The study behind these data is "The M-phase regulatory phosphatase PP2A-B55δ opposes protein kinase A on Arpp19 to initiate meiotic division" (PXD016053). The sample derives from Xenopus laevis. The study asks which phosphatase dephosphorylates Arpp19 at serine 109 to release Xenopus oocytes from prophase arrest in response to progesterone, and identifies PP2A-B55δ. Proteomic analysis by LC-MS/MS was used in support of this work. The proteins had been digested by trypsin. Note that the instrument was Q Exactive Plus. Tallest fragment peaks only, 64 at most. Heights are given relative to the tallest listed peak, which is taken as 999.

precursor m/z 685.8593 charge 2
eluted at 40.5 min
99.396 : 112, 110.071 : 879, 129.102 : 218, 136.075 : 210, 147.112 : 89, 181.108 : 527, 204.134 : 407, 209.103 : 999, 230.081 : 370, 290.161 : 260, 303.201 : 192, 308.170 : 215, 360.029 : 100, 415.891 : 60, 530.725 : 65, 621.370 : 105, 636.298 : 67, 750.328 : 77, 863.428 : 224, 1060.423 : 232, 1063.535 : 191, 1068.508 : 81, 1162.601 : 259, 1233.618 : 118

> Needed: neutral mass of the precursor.
The expression (m/z − 1.00728) × 2 evaluates to 1369.704 Da.

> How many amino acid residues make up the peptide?
13 residues.

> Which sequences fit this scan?
HAVSIINSMDVGK, probability 99%

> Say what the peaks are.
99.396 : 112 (unknown), 110.071 : 879 (imm. H), 129.102 : 218 (y1-H2O), 136.075 : 210 (unknown), 147.112 : 89 (y1), 181.108 : 527 (a2), 204.134 : 407 (y2), 209.103 : 999 (b2), 230.081 : 370 (unknown), 290.161 : 260 (b3-H2O), 303.201 : 192 (y3), 308.170 : 215 (b3), 360.029 : 100 (unknown), 415.891 : 60 (unknown), 530.725 : 65 (unknown), 621.370 : 105 (b6), 636.298 : 67 (y6), 750.328 : 77 (unknown), 863.428 : 224 (y8), 1060.423 : 232 (unknown), 1063.535 : 191 (y10), 1068.508 : 81 (b10), 1162.601 : 259 (y11), 1233.618 : 118 (unknown)

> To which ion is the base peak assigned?
The peak at m/z 209.103 belongs to b2, i.e. the first 2 residues (HA), charge 1+.

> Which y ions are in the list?
y1, y2, y3, y6, y8, y10 and y11.

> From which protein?
COMM domain-containing protein 10 isoform X1 (commd10.L, A0JMS4), residues 14 to 26.

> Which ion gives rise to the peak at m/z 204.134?
Ion: y2. m/z: 204.134. Corresponds to the last 2 residues (GK), charge 1+.